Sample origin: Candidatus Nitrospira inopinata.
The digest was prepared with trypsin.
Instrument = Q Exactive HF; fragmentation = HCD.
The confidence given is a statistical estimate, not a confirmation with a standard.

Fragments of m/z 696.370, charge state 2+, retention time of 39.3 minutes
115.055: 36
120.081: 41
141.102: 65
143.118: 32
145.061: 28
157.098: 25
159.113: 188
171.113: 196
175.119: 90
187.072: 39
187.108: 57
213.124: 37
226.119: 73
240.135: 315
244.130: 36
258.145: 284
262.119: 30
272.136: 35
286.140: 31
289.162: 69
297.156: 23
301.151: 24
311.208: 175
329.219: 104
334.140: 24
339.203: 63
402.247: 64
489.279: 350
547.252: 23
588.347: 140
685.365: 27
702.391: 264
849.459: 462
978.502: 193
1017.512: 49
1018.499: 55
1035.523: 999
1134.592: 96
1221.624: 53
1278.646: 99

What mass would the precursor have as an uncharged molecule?
The m/z less the proton mass (1.00728), all multiplied by 2, is 1390.725 Da.

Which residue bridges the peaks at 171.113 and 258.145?
That is a gap of 87.032, so it matches serine (S) (residue mass 87.032).

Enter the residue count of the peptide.
It contains 13 residues.

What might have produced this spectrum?
LGSVGEFNVSLNR
Certainty: 99%

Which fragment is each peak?
immonium F	120.081
a2	143.118
int. GS	145.061
int. VG	157.098
int. SV-28	159.113
b2	171.113
y1	175.119
int. GE	187.072
int. SV	187.108
int. GSV-18	226.119
b3-18	240.135
int. GSV	244.130
b3	258.145
int. FN	262.119
y2-17	272.136
int. VGE	286.140
y2	289.162
int. NVS	301.151
int. GEF	334.140
b4-18	339.203
y3	402.247
y4	489.279
y5	588.347
y6-17	685.365
y6	702.391
y7	849.459
y8	978.502
y9-18	1017.512
y9-17	1018.499
y9	1035.523
y10	1134.592
y11	1221.624
y12	1278.646

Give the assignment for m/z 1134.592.
The peak at m/z 1134.592 is assigned to y10, which represents the last 10 residues (VGEFNVSLNR), charge 1+.

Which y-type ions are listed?
y1, y2, y3, y4, y5, y6, y7, y8, y9, y10, y11 and y12.

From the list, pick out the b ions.
b2 and b3.